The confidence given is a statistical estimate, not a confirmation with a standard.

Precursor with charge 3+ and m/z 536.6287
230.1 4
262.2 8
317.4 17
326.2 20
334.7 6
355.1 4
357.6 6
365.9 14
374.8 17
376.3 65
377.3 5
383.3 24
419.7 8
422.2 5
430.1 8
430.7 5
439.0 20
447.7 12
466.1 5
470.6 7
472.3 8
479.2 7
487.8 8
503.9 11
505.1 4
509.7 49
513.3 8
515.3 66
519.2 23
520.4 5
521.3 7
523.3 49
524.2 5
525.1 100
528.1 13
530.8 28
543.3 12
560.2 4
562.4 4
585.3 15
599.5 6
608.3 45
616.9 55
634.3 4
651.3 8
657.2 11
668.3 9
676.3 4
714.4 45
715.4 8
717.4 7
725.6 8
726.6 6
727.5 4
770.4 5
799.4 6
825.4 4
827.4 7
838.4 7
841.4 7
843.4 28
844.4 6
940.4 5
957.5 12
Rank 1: (+229.16)-LELEENQM(+15.99)K(+229.16) (99%)
Chemical formula: C63[13C]8H120N14[15N]2O23S; Calculated monoisotopic mass: 1606.8642 Da; Mass error: +0.0 ppm; Intensity explained: 43%; Bond coverage: 7 of 8; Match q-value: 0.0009; Protein: ATP-binding cassette sub-family F member 2 (ABCF2, Q9UG63); Residues: 318-326; Residues the ladder does not order: L1-E2
What each peak is: 376.3 y1, 616.9 b8²⁺, 523.3 y2, 714.4 b4, 530.8 p-H2O³⁺, 843.4 b5, 383.3 y4²⁺, 326.2 y3²⁺, 585.3 b3, 543.3 b7²⁺, 447.7 y5²⁺, 957.5 b6, 472.3 b2, 651.3 y3, 715.4 b4 iso1, 479.2 b6²⁺, 844.4 b5 iso1, 422.2 b5²⁺, 940.4 b6-NH3, 377.3 y1 iso1, 524.2 y2 iso1, 825.4 b5-H2O, 634.3 y3-NH3

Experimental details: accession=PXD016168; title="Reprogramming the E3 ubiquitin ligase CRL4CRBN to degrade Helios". The sample under study is from Homo sapiens. Recorded for this sample: run type: fraction series; strain: Jurkat; material: cells; health: T-cell acute lymphoblastic leukemia cell line; time: 4 hours; tmt channels: vehicle (DMSO) x3, ALV1 1 µM, ALV2 1 µM; fraction: 5. Cleavage enzyme: trypsin. The spectra come from Orbitrap Fusion Lumos, and fragmentation was by CID. The fragment scans are low resolution (about ±0.5 m/z).